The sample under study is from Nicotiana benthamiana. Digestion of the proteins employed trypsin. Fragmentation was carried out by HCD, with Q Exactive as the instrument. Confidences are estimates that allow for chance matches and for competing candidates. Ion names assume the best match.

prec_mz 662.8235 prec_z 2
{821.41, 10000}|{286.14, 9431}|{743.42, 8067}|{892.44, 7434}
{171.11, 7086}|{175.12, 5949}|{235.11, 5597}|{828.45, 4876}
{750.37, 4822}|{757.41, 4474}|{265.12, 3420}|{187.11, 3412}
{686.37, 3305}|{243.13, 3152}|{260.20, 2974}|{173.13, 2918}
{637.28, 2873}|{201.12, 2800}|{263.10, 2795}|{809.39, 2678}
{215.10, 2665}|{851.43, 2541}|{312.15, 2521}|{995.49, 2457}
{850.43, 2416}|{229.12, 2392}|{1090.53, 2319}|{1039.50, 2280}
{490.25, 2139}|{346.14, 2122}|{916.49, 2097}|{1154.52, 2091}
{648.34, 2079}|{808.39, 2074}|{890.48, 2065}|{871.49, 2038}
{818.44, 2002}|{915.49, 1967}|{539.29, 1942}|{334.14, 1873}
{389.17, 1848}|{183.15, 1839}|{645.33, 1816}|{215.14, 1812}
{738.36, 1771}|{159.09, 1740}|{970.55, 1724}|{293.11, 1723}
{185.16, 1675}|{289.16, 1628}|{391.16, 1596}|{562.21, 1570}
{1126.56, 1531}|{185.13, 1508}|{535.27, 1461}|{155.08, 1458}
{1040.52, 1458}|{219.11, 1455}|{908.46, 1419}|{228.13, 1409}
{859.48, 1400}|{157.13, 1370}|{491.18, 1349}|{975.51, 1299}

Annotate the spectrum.
y2 = 260.20, y4 = 490.25, y5 = 637.28, y6 = 750.37, y7 = 821.41, y8 = 892.44, y9 = 1039.50, y10 = 1154.52, b2 = 171.11, b3 = 286.14, y6-CH4SO = 686.37, y7-CH4SO = 757.41, y9-CH4SO = 975.51, y10-CH4SO = 1090.53, int DFA = 334.14, int LM[Oxidation]DD = 491.18

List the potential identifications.
  GLDFAALM[Oxidation]DDIK: near certain, 99%

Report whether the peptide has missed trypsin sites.
No, none.

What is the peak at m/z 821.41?
m/z 821.41 is identified as y7, representing the last 7 residues (ALMDDIK), charge 1+.